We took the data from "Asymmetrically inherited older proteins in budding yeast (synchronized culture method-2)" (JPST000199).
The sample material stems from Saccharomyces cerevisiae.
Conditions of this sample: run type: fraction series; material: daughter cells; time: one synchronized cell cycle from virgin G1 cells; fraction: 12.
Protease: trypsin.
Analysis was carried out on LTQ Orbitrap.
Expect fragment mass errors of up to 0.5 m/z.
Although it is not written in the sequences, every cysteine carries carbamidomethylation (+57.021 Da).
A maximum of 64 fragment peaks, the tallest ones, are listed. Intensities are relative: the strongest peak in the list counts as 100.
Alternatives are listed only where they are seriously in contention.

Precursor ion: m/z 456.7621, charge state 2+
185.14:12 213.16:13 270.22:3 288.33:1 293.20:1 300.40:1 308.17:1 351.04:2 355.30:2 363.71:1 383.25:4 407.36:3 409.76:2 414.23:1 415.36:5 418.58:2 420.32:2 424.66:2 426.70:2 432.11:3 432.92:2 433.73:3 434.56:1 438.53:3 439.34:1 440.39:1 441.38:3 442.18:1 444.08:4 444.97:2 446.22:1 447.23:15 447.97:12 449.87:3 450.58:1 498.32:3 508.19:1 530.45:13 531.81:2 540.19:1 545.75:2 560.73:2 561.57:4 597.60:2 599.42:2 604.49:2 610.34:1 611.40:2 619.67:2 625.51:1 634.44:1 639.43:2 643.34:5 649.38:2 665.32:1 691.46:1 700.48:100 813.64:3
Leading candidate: VLGIDGGPGK 99%
Mods: none; Elemental formula: C40H69N11O13; Error: +2.2 ppm; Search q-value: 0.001; Protein: Alcohol dehydrogenase 2 (ADH2, P00331); Protein positions: 198-207; Neutral mass: 911.510 Da
Assignments: 700.48 y8, 530.45 y6, 213.16 b2, 185.14 a2, 447.97 precursor-H2O(2+), 415.36 y5, 643.34 y7, 383.25 b4, 407.36 y9(2+), 270.22 b3, 498.32 b5, 355.30 a4